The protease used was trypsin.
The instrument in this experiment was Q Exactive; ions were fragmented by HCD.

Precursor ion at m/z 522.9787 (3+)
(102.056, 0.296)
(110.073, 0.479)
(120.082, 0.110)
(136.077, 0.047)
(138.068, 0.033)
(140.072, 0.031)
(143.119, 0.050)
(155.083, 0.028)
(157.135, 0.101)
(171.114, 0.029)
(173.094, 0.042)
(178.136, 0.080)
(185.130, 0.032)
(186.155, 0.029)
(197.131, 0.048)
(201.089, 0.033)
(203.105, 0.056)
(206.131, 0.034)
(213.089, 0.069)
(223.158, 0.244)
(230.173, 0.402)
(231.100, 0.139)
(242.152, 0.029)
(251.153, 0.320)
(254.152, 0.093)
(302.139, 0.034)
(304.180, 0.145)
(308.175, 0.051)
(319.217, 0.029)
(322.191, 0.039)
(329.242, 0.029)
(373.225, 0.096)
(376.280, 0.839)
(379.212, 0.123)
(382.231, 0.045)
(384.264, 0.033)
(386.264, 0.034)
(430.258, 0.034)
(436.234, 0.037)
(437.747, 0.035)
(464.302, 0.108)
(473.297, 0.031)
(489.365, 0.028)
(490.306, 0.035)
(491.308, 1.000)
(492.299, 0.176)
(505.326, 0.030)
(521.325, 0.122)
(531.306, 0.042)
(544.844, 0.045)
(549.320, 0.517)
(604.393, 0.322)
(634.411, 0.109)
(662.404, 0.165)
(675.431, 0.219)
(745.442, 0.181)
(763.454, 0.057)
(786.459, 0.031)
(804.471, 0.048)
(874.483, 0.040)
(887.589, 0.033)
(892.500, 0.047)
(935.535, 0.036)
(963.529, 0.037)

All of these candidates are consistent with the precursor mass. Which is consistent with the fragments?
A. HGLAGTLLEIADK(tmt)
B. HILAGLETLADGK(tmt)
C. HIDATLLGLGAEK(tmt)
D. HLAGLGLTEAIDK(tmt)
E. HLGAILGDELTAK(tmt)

Chosen: D (HLAGLGLTEAIDK(tmt)).

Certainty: very high
Fragment ions: 491.308 -> y2, 376.280 -> y1, 549.320 -> b6, 110.073 -> Imm-H, 230.173 -> intact tag, 604.393 -> y3, 251.153 -> b2, 102.056 -> Imm-E, 223.158 -> a2, 675.431 -> y4, 745.442 -> b8-18, 492.299 -> b5, 662.404 -> b7, 304.180 -> b3-18, 231.100 -> int. TE, 379.212 -> b4, 521.325 -> a6, 634.411 -> a7, 464.302 -> a5, 157.135 -> int. LA-28, 373.225 -> b8-18^2, 213.089 -> int. TE-18, 763.454 -> b8, 203.105 -> int. TE-28, 143.119 -> int. GL-28, 804.471 -> y5, 892.500 -> b9, 382.231 -> b8^2, 173.094 -> int. EA-28, 531.306 -> b6-18, 874.483 -> b9-18, 322.191 -> b3, 963.529 -> b10, 935.535 -> a10, 437.747 -> b9-18^2, 302.139 -> int. TEA, 201.089 -> int. EA, 185.130 -> int. LA, 786.459 -> y5-18, 473.297 -> y2-18, 171.114 -> int. GL, 242.152 -> int. LAG